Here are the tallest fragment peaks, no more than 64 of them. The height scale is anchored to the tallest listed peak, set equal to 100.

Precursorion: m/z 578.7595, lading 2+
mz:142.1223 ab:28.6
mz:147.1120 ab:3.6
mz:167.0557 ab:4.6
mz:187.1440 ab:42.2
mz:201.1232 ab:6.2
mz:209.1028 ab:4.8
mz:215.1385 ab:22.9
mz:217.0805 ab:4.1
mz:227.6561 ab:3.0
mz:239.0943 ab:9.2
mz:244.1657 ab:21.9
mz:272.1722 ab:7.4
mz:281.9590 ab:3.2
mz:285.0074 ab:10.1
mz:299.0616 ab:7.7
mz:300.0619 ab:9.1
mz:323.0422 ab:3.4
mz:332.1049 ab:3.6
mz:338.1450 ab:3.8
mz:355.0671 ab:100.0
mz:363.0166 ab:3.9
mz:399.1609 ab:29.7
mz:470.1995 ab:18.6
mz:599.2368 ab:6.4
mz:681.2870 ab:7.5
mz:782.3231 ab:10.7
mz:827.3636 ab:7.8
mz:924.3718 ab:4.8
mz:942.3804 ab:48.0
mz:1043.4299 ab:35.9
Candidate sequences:
1. ITDDLEAHQD (0.99)
Mods: none | Molecular formula: C47H73N13O21 | Theoretical neutral mass: 1155.5044 Da | Mass error: +0.0 ppm | Explained intensity: 48% | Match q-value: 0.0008 | Protein: Acetyl-CoA carboxylase (pod-2, H2L0M0) | Residues: 1196-1205 | Precursor neutral mass: 1155.504 Da | Order not shown by the fragments: D4-L5, H8-D10
Fragment annotation: {"942.38": "y8", "187.14": "a2", "1043.43": "y9", "399.16": "y3", "215.14": "b2", "470.20": "y4", "827.36": "y7", "599.24": "y5", "209.10": "internal AH", "924.37": "y8-H2O", "217.08": "internal TD", "338.15": "internal EAH"}

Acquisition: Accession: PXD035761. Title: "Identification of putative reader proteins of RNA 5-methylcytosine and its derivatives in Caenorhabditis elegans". The analysed material came from Caenorhabditis elegans. Conditions of this sample: material: whole worm lysate, RNA bait pulldown; time: gravid adult; medium: NGM plates with E. coli HB101. The proteins were cleaved with trypsin. Acquisition was done on Q Exactive. The software merged each recognised isotope cluster into one peak at charge 1.